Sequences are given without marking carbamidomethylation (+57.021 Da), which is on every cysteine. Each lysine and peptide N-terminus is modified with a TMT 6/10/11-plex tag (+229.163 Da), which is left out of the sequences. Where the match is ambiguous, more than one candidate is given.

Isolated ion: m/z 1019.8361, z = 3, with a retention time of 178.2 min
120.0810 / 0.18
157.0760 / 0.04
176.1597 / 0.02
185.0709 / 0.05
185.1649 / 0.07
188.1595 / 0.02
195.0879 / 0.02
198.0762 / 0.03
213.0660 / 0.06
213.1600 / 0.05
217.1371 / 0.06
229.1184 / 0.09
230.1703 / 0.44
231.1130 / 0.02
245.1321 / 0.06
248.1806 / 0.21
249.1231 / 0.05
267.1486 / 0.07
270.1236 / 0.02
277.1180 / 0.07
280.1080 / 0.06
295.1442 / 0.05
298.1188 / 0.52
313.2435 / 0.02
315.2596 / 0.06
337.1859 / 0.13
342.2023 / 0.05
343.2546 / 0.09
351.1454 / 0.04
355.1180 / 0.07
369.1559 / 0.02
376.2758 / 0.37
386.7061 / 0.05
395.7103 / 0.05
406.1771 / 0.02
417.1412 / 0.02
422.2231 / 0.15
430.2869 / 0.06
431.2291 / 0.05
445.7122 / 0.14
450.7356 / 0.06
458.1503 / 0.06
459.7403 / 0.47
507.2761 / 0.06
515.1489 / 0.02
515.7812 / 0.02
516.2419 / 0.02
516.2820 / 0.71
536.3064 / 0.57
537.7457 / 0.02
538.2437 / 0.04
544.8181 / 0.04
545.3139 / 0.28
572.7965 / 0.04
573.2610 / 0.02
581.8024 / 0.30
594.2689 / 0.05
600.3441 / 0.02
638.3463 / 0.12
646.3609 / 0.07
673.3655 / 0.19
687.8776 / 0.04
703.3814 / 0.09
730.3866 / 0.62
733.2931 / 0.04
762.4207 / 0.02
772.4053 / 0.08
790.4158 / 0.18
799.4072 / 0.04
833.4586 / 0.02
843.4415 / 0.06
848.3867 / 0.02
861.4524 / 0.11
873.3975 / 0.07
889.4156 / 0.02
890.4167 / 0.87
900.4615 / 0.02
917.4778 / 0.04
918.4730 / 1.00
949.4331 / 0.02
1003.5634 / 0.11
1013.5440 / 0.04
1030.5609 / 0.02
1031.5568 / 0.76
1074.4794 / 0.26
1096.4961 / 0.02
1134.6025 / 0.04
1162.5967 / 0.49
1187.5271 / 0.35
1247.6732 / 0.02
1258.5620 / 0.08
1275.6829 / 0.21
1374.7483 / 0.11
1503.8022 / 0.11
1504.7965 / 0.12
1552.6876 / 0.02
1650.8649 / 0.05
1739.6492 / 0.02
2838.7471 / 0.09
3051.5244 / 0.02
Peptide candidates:
- ISDTGSAGLMLVEFFAPW(+15.99)CGHCK (probable)
- ISDTGSAGLMLVEFFAP(+15.99)WCGHCK (unlikely)
The doubt is over which residue is modified.
Modifications: oxidation on W18 | Formula: C131[13C]8H211N31[15N]2O38S3 | Monoisotopic mass: 3056.4964 Da | Precursor mass error: -3.2 ppm | Share of listed intensity explained: 65% | Bond coverage: 19 of 22 | Source protein: Protein disulfide-isomerase A3 (PDIA3, P30101) | Location: 39-61 | Taxon: Homo sapiens | Order not shown by the fragments: F15-W18
Annotation for the first candidate:
376.2758,y1
536.3064,y2
673.3655,y3
337.1859,y3²⁺
730.3866,y4
890.4167,y5
445.7122,y5²⁺
343.2546,b1
430.2869,b2
545.3139,b3
646.3609,b4
703.3814,b5
790.4158,b6
861.4524,b7
918.4730,b8
1031.5568,b9
1162.5967,b10
1275.6829,b11
1374.7483,b12
1503.8022,b13
1650.8649,b14
873.3975,y5-NH3
772.4053,b6-H2O
843.4415,b7-H2O
900.4615,b8-H2O
1013.5440,b9-H2O
315.2596,a1
762.4207,a6
833.4586,a7
1003.5634,a9
1134.6025,a10
185.1649,internal LV-CO
195.0879,internal GH
213.1600,internal LV
217.1371,internal LM-CO
229.1184,internal VE
245.1321,internal LM
249.1231,internal EF-CO
267.1486,internal FF-CO
277.1180,internal EF
295.1442,internal FF
342.2023,internal LVE
355.1180,internal CGH
515.1489,internal CGHC
120.0810,imm F
230.1703,cleaved tag
1504.7965,b13 iso1

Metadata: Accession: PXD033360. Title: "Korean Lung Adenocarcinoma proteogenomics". Sample: Homo sapiens. Recorded for this sample: material: lung tissue; clinical group: never-smoker lung adenocarcinoma without EGFR or ALK alteration; extract: tryptic peptides, high-pH reversed-phase fraction, global proteome; fraction: 21. Proteolytic enzyme: trypsin. Fragmentation by HCD; spectra measured on Q Exactive.